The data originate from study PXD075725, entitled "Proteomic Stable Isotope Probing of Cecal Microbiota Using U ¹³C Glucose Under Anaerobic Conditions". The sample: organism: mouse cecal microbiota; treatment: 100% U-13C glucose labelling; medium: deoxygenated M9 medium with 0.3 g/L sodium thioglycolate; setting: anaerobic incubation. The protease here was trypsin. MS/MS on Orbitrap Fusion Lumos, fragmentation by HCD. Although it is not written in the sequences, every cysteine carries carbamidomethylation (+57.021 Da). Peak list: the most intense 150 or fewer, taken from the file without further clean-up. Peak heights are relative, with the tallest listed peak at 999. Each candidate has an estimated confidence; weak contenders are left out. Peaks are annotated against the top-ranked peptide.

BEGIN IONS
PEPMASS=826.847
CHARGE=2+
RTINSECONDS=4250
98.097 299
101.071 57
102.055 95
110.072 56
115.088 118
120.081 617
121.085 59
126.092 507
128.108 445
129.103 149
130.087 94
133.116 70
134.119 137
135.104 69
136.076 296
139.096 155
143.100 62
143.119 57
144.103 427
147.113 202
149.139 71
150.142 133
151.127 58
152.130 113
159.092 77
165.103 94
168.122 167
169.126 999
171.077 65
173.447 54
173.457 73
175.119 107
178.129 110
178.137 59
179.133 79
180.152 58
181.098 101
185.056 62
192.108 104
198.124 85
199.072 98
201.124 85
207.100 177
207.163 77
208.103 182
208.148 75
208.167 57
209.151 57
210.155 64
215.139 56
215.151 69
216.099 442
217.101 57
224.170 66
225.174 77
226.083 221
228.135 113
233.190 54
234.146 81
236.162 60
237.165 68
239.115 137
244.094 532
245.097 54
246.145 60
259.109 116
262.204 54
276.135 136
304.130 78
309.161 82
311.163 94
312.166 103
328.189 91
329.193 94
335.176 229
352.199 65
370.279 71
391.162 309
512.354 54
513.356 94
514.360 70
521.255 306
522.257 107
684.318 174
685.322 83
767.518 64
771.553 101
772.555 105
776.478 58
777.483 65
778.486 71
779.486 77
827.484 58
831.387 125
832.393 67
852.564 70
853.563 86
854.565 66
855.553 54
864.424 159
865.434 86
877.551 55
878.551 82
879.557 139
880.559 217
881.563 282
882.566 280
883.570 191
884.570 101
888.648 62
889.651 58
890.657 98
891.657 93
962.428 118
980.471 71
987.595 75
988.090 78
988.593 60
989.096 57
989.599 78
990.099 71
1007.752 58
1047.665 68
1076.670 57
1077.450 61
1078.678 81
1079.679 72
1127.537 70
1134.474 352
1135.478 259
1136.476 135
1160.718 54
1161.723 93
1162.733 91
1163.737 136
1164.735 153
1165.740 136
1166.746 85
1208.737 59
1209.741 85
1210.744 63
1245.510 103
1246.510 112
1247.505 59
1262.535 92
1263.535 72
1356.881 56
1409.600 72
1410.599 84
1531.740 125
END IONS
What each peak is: y1 = 147.113 | y3 = 335.176 | y4 = 521.255 | y5 = 684.318 | y6 = 831.387 | y7 = 962.428 | y8 = 1077.450 | y9 = 1134.474 | y10 = 1262.535 | y11 = 1409.600 | b2 = 244.094 | b3 = 391.162 | y1-H2O = 129.103 | y1-NH3 = 130.087 | y10-NH3 = 1245.510 | b2-H2O = 226.083 | a2 = 216.099 | imm Q = 101.071 | imm E = 102.055 | imm F = 120.081 | imm Y = 136.076 | imm W = 159.092 | imm F isotope = 121.085 | a2 isotope = 217.101 | b2 isotope = 245.097 | y4 isotope = 522.257 | y5 isotope = 685.322 | y6 isotope = 832.393 | y9 isotope = 1135.478 | y9 2nd isotope = 1136.476 | y10-NH3 isotope = 1246.510 | y10-NH3 2nd isotope = 1247.505 | y10 isotope = 1263.535 | y11 isotope = 1410.599
First choice: NEFQGDMFYWGMK
Estimated probability: 99%
Lower-ranked matches: n/a
Mods: none; Molecular formula: C76H101N17O21S2; Bond coverage: 10 of 12; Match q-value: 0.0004; Order not fixed by the main ion series: N1-E2, G11-M12